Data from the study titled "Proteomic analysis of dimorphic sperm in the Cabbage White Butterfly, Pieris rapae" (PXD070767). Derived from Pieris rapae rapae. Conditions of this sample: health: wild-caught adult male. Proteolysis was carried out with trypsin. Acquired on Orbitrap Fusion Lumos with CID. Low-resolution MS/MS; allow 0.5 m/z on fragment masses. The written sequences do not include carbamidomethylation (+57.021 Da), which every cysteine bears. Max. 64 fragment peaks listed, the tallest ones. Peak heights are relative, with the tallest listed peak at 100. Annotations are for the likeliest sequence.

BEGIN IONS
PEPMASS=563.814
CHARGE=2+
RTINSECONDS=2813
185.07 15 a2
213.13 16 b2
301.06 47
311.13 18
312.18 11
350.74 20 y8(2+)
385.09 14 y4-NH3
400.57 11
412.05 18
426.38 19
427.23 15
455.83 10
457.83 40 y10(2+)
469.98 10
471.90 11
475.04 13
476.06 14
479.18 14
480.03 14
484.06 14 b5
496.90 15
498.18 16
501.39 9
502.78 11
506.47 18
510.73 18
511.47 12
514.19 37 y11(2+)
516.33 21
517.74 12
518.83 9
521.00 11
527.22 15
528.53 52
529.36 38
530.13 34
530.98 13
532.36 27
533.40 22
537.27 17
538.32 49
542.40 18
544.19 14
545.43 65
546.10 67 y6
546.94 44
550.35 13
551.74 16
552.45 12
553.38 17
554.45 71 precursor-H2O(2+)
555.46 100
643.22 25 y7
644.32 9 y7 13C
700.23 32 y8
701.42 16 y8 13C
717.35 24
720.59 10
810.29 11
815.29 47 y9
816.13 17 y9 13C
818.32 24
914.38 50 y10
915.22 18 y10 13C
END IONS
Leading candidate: VLVDGPGSGVAR (confidence 0.99)
Modified residues: none
Explained intensity: 33%
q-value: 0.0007
Measured neutral mass: 1125.613 Da